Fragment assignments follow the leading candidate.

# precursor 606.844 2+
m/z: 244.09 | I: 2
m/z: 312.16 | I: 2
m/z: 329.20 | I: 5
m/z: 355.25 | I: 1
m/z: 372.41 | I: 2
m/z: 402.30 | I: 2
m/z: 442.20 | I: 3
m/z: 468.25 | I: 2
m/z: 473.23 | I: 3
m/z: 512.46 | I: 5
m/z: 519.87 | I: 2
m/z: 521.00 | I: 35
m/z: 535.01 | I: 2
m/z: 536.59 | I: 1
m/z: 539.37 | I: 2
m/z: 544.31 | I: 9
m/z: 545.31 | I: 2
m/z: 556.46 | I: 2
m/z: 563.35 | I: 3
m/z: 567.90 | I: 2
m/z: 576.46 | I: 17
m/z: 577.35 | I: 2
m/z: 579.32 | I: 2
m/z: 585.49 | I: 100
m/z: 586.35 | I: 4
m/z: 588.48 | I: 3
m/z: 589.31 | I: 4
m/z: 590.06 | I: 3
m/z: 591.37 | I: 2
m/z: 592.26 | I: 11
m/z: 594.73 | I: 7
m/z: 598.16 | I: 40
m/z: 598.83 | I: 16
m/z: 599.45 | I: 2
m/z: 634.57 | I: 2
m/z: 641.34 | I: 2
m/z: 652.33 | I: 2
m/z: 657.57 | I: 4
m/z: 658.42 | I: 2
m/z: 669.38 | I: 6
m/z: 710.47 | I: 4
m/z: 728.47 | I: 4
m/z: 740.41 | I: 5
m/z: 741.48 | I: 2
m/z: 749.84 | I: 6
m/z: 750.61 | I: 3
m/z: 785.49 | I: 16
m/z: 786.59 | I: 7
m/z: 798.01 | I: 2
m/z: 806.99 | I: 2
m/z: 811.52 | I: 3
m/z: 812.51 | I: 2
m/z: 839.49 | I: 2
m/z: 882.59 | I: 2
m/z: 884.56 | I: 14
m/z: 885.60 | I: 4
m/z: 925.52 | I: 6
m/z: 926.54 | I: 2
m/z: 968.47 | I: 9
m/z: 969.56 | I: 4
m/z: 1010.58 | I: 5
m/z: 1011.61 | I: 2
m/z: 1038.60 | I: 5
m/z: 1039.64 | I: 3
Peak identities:
312.16 b2-17
329.20 b2
402.30 y3
468.25 b4-17
473.23 y4
521.00 y10^2
539.37 b5-17
544.31 y5
545.31 y5 iso1
598.16 precursor-18^2
657.57 y6
658.42 y6 iso1
669.38 b6
710.47 y7-18
728.47 y7
740.41 b7
741.48 b7 iso1
785.49 y8
786.59 y8 iso1
811.52 b8
812.51 b8 iso1
884.56 y9
885.60 y9 iso1
925.52 b9
926.54 b9 iso1
1010.58 a10
1038.60 b10
1039.64 b10 iso1
Putative peptide: [Carbamyl]-ERVGAIAANIR
Confidence: 0.85
Not ruled out: anything else (prob. 0.15)
Modified residues: carbamylation on the N-terminus; Chemical formula: C50H89N19O16; Theoretical neutral mass: 1211.6735 Da; Protein: Large ribosomal subunit protein uL6 (rplF, P46898); Species: Bacillus subtilis; Neutral mass: 1211.673 Da; Order not shown by the fragments: none

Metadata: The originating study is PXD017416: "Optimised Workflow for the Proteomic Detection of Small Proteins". This one is from Bacillus subtilis subsp. subtilis str. 168. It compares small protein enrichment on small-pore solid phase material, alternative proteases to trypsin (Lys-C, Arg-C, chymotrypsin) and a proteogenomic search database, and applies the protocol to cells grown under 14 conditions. Recorded for this sample: strain: 168 trp+; material: cells; extract: Lys-C digest; method: LTQ Orbitrap Elite, CID. The proteins were cleaved with trypsin. The peptide ions were fragmented by CID. Expect fragment mass errors of up to 0.5 m/z.